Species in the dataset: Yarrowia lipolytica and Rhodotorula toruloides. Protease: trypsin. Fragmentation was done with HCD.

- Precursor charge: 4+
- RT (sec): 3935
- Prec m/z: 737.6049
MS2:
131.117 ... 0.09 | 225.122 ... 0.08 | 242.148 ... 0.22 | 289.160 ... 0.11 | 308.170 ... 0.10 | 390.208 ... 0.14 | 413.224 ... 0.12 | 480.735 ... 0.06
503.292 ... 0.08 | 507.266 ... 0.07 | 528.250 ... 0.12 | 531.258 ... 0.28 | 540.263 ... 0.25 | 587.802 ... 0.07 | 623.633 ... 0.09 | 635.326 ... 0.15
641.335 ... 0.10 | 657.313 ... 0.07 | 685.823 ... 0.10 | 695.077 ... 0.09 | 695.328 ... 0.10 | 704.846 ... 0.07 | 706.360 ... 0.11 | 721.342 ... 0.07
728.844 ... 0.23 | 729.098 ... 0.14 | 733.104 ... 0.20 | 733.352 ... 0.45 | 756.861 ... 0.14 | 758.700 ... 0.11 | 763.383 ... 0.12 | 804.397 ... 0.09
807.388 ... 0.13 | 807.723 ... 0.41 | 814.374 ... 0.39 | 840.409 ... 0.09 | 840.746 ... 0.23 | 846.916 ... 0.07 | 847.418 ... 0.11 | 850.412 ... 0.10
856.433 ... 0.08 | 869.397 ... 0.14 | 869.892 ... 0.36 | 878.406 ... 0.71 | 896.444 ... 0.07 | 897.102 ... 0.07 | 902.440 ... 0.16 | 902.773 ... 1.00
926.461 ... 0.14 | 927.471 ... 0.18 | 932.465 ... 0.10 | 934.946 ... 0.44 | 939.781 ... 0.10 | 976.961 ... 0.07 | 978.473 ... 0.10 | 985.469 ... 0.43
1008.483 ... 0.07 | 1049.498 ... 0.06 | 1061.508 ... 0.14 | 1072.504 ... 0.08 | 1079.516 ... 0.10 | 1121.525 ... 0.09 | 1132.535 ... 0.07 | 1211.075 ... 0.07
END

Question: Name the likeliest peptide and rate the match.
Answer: AVHAQQAGSQTLQDAAHTAEQYLDHTR
Reliability: very strong, 99%
Alternative assignments: nothing close

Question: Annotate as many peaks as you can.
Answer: 878.41 y15++, 733.35 parent-NH3++++, 934.95 y16++, 985.47 y17++, 814.37 y14++, 869.89 y15-NH3++, 531.26 y8++, 540.26 b11++, 242.15 internal LQ, 733.10 parent-H2O++++, 635.33 b6, 869.40 y15-H2O++, 756.86 y13++, 807.39 b23+++, 763.38 b8, 528.25 y4, 413.22 y3, 706.36 b7, 1079.52 b11, 932.47 y7, 850.41 b9, 641.34 y5, 978.47 b10, 685.82 y11++, 695.33 y25++++ M+1, 308.17 b3, 804.40 y6, 1121.53 y20++, 695.08 y25++++, 623.63 y16+++, 1072.50 b21++, 1008.48 b20++, 507.27 b5, 721.34 y12++, 976.96 y17-NH3++, 1132.54 y9, 587.80 b12-H2O++, 657.31 y17+++, 1049.50 y18++, 480.74 b10-H2O++